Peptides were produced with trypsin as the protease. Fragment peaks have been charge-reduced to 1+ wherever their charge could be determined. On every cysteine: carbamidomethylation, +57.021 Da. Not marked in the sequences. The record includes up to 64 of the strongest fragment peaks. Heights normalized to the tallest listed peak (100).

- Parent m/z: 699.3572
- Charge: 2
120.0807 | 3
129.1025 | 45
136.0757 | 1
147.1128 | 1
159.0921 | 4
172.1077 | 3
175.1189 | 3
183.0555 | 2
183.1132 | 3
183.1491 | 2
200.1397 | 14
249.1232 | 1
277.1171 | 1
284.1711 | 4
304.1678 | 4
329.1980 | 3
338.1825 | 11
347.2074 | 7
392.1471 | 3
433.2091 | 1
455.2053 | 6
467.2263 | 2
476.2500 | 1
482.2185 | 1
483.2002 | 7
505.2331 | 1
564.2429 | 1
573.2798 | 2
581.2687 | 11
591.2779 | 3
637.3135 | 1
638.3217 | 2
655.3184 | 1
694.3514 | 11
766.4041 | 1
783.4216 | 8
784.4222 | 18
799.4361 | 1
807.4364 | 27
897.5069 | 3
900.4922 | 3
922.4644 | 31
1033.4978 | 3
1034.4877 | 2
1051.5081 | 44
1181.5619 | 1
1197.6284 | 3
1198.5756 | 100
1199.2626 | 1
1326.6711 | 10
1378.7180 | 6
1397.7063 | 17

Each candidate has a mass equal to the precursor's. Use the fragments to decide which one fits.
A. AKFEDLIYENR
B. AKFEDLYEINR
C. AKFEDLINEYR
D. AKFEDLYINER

C fits best. The matched b and y ions number 12 for A, 11 for B, 14 for C and 11 for D.

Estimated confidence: confident
Peak identities: 120.0807 [imm(F)], 136.0757 [imm(Y)], 175.1189 [y1], 183.1132 [b2-17], 200.1397 [b2], 249.1232 [int. FE-28], 277.1171 [int. FE], 329.1980 [b3-18], 338.1825 [y2], 347.2074 [b3], 392.1471 [int. FED], 467.2263 [y3], 476.2500 [b4], 505.2331 [int. FEDL], 564.2429 [y4-17], 581.2687 [y4], 591.2779 [b5], 694.3514 [y5], 799.4361 [b7-18], 807.4364 [y6], 922.4644 [y7], 1033.4978 [y8-18], 1034.4877 [y8-17], 1051.5081 [y8], 1198.5756 [y9], 1326.6711 [y10], 1397.7063 [precursor]